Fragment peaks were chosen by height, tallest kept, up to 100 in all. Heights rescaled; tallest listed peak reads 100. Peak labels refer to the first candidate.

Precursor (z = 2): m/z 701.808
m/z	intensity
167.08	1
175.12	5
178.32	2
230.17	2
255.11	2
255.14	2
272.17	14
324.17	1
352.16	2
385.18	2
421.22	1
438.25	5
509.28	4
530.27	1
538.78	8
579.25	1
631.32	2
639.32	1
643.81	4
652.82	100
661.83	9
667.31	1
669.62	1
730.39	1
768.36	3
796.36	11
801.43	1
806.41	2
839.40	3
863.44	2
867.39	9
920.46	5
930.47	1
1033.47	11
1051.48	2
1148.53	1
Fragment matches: 175.12 = y1, 255.14 = y2-NH3, 272.17 = y2, 385.18 = b3, 438.25 = y4-H3PO4, 509.28 = y5-H3PO4, 538.78 = y11-H3PO4(2+), 579.25 = b6-NH3, 639.32 = a7, 652.82 = parent-H3PO4(2+), 667.31 = b7, 768.36 = a8, 796.36 = b8, 806.41 = y8-H3PO4, 839.40 = a9, 863.44 = y9-H3PO4, 867.39 = b9, 920.46 = y10-H3PO4, 1033.47 = b11-H3PO4
Top candidate: [Acetyl]-ADRGGPAEAPS[Phospho]PR
Assignment confidence: 99%
Modifications: acetylation on the N-terminus and phosphorylation on S11; Theoretical neutral mass: 1401.6038 Da; Matched intensity: 84%; From protein: Transmembrane protein 245 (Tmem245, B1AZA5); Precursor neutral mass: 1401.601 Da; Residues the ladder does not order: A1-R3, G4-A7, P10-S11

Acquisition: Species: Mus musculus. Experimental condition: strain: C57BL/6J; material: quadriceps muscle; extract: TiO2 phosphopeptide enrichment (acetyl-lysine flow-through); sex: female; mixed groups: young, aged, aged + Corylin, pooled reference. Proteins were subjected to digestion with trypsin. Instrument | Orbitrap Fusion Lumos.